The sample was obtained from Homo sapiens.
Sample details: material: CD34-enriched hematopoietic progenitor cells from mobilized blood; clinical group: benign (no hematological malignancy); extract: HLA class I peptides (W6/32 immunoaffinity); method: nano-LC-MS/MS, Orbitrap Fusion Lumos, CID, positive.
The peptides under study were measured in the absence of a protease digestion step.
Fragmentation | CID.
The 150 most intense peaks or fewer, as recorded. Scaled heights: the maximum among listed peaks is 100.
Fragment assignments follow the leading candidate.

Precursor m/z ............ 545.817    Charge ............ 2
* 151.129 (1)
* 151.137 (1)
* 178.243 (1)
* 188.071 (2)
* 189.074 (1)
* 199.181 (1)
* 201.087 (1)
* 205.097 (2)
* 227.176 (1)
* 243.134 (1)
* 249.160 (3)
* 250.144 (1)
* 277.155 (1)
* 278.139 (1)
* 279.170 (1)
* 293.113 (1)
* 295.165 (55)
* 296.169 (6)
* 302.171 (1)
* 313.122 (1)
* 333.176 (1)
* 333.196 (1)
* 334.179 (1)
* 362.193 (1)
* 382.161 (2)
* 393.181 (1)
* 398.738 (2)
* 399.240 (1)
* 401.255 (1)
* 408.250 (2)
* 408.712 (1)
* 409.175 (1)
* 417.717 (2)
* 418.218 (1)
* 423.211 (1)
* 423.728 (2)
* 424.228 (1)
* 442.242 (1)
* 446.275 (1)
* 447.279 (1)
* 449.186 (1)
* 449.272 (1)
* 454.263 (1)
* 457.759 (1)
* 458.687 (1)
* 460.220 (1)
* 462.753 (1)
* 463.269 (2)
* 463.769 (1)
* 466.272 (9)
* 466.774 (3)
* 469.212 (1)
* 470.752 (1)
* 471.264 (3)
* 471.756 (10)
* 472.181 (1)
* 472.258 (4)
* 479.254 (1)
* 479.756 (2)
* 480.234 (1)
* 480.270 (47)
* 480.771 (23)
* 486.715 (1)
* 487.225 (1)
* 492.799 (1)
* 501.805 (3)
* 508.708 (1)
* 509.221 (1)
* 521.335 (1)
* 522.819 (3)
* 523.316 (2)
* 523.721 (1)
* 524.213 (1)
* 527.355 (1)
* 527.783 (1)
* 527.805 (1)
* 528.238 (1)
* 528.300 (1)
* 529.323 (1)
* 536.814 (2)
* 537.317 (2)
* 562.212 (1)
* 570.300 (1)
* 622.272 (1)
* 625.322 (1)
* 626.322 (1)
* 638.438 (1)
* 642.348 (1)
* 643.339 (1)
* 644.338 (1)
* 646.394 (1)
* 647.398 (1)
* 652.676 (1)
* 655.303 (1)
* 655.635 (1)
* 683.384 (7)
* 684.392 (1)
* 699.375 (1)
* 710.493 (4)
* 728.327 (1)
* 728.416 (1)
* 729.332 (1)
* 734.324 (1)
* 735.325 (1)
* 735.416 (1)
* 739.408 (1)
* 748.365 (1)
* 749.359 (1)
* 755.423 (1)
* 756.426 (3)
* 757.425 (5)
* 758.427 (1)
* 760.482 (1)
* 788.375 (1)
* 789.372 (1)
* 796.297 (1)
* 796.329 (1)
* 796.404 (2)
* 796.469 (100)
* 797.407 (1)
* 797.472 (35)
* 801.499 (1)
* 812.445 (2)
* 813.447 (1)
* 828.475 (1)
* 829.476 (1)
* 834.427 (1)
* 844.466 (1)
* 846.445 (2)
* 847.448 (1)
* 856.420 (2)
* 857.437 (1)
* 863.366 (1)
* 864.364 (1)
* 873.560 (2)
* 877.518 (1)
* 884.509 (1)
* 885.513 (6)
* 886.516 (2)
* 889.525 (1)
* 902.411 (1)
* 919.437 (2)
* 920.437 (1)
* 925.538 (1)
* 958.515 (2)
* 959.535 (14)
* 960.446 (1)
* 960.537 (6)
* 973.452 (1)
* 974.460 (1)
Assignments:
295.165 → y2
408.250 → y3
521.335 → y4
442.242 → b4
570.300 → b5
683.384 → b6
796.469 → b7
398.738 → b7 2+
959.535 → b8
480.270 → b8 2+
277.155 → y2-H2O
471.264 → b8-H2O 2+
471.756 → b8-NH3 2+
536.814 → parent-H2O 2+
199.181 → internal-LI-CO
227.176 → internal-LI
296.169 → y2 isotope
399.240 → b7 2+ isotope
472.258 → b8-NH3 2+ isotope
480.771 → b8 2+ isotope
537.317 → parent-H2O 2+ isotope
684.392 → b6 isotope
797.472 → b7 isotope
960.537 → b8 isotope
Best candidate: GRLDQLIYI (very high)
PTMs: none; Chemical formula: C50H83N13O14; Share of listed intensity explained: 68%; Bonds covered: 5 of 8; Species: Homo sapiens; Precursor neutral mass: 1089.619 Da; Order not shown by the fragments: G1-D4